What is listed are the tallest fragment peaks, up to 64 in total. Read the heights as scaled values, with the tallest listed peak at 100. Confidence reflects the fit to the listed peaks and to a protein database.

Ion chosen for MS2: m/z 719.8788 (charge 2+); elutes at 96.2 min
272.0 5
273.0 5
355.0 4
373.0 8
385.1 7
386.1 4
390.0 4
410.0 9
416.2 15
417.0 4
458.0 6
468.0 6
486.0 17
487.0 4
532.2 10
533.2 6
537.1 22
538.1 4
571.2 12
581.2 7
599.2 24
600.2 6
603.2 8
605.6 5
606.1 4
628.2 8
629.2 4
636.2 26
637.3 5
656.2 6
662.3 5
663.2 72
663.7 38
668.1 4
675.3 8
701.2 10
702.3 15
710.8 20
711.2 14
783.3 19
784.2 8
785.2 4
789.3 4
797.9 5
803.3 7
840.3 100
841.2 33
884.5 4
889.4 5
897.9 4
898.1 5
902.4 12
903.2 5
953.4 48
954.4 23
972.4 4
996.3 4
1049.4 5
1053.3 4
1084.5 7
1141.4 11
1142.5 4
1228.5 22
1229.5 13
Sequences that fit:
- LPSGMLGFVFNTR - 99%
Modified residues: none
Elemental formula: C66H103N17O17S
Cleavages seen: 10 of 12
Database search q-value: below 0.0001
Neutral mass: 1437.743 Da
Residues whose order the peaks leave open: N11-R13
Ions assigned:
m/z 390.0: y3
m/z 537.1: y4
m/z 636.2: y5
m/z 783.3: y6
m/z 840.3: y7
m/z 953.4: y8
m/z 1084.5: y9
m/z 1141.4: y10
m/z 1228.5: y11
m/z 663.2: y12++
m/z 355.0: b4
m/z 486.0: b5
m/z 599.2: b6
m/z 656.2: b7
m/z 803.3: b8
m/z 902.4: b9
m/z 1049.4: b10
m/z 373.0: y3-NH3
m/z 468.0: b5-H2O
m/z 581.2: b6-H2O
m/z 458.0: a5
m/z 628.2: a7
m/z 571.2: y10++ or a6
m/z 710.8: precursor-H2O++
m/z 487.0: b5 isotope
m/z 538.1: y4 isotope
m/z 600.2: b6 isotope
m/z 637.3: y5 isotope
m/z 784.2: y6 isotope
m/z 841.2: y7 isotope
m/z 903.2: b9 isotope
m/z 954.4: y8 isotope
m/z 1142.5: y10 isotope
m/z 1229.5: y11 isotope

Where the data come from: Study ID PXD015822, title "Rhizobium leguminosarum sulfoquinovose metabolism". Sample source (organism): Rhizobium cf. leguminosarum. Sample details: material: whole cell lysate; treatment: sulfoquinovose. For digestion, trypsin was used. Instrument: LTQ Orbitrap Elite; fragmentation: CID. Expect fragment mass errors of up to 0.5 m/z.